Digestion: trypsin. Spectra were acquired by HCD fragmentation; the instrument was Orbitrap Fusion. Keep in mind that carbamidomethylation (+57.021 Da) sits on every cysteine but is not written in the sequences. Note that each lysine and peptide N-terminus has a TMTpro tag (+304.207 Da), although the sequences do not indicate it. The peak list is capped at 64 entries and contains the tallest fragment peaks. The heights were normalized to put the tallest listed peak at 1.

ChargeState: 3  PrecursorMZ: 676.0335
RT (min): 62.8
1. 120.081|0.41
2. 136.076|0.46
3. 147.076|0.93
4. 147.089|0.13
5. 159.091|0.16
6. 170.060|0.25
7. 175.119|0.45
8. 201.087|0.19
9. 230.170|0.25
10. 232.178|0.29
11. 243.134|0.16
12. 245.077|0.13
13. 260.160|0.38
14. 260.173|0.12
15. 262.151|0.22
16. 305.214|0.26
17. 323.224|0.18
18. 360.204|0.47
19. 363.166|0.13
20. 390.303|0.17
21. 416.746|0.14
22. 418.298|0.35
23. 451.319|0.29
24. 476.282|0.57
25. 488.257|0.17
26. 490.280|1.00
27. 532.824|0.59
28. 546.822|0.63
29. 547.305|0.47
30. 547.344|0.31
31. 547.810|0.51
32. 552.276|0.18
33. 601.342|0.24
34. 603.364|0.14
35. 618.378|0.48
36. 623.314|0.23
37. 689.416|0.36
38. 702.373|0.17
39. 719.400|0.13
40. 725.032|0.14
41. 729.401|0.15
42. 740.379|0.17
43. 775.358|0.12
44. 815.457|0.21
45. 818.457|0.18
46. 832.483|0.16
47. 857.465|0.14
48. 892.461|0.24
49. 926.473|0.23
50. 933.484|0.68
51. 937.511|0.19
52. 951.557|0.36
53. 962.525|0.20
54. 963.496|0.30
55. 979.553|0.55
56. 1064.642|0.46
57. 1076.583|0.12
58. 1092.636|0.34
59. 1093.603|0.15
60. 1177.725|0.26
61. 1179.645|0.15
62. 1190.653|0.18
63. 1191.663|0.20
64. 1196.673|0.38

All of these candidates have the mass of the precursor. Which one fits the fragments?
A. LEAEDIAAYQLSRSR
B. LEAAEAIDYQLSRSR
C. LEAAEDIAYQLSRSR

Choice C, LEAAEDIAYQLSRSR. The number of matched b and y ions is 6 for A, 8 for B and 11 for C.

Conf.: confident, 99%
Assignments: 175.119 (y(1)) | 262.151 (y(2)) | 1093.603 (y(9)) | 547.305 (y(9)(2+)) | 740.379 (y(13)(2+)) | 418.298 (b(1)) | 547.344 (b(2)) | 618.378 (b(3)) | 689.416 (b(4)) | 818.457 (b(5)) | 933.484 (b(6)) | 488.257 (y(4)-NH3) | 601.342 (y(5)-NH3) | 729.401 (y(6)-NH3) | 892.461 (y(7)-NH3) | 963.496 (y(8)-NH3) | 1076.583 (y(9)-NH3) | 390.303 (a(1)) | 363.166 (int. AYQ) | 136.076 (imm. Y) | 305.214 (intact tag) | 547.810 (y(9)(2+) M+1)